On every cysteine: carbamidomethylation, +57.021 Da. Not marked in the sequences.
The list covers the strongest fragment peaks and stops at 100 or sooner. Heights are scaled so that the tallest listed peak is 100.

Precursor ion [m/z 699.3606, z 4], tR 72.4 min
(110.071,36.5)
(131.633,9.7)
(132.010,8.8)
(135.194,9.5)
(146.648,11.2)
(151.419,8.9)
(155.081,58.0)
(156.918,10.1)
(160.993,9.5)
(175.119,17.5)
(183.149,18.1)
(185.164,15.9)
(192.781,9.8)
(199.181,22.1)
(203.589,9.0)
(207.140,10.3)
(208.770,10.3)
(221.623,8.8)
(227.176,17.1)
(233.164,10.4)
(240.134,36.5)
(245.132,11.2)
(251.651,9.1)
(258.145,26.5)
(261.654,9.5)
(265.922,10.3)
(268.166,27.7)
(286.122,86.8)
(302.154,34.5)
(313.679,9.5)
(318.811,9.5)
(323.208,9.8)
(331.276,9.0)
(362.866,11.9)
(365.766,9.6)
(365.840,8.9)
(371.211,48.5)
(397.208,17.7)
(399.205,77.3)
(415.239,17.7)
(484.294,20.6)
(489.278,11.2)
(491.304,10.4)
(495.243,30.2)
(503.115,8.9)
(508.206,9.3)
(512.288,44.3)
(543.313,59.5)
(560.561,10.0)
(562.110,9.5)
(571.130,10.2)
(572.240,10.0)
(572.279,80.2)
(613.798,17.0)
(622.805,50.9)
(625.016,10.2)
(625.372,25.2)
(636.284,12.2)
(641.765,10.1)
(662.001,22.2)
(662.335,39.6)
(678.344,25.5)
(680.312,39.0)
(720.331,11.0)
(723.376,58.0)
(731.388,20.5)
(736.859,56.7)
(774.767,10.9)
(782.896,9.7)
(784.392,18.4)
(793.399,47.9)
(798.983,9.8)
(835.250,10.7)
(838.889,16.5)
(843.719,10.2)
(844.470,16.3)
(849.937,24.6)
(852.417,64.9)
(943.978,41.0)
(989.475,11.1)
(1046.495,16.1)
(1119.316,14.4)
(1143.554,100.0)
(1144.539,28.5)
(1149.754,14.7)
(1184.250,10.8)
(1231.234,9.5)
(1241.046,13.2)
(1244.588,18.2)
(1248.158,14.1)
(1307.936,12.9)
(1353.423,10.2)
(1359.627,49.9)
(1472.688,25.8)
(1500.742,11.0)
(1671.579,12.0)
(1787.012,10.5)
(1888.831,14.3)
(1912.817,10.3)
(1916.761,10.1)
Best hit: [Carbamyl]-RENVRIPGMLIIDTPGHESFSNLR, highly likely, 90%
Monoisotopic mass: 2793.4344 Da
Mass error: -7.6 ppm
Intensity explained: 54%
Cleavages seen: 14 of 23
Source protein: Eukaryotic translation initiation factor 5B (EIF5B, O60841)
Position in protein: 690-713
Precursor neutral mass: 2793.413 Da
Fragment ions:
ion	m/z
imm H	110.071
y1+	175.119
int(IPG)	268.166
int(PGM)	286.122
int(GML)	302.154
int(IPGM)	399.205
int(GMLI)	415.239
y4+	489.278
y8++	495.243
int(PGMLI)	512.288
y10++	572.279
y11-H2O++	613.798
y11++	622.805
int(PGMLII)	625.372
y18+++	662.001
y18+++ iso1	662.335
y12++	680.312
y6+	723.376
y13++	736.859
y14-H2O++	784.392
y14++	793.399
y15++	849.937
y7+	852.417
y17++	943.978
y8+	989.475
y9+	1046.495
y10+	1143.554
y11+	1244.588
y12+	1359.627
y13+	1472.688

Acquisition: The sample originates from Homo sapiens. Experimental condition: clinical group: histologically normal; time: adult; material: spinal cord; extract: basic reversed-phase peptide fractionation; method: basic reversed-phase fractionation, LTQ Orbitrap Elite; fraction: 02. Fragmentation method: HCD.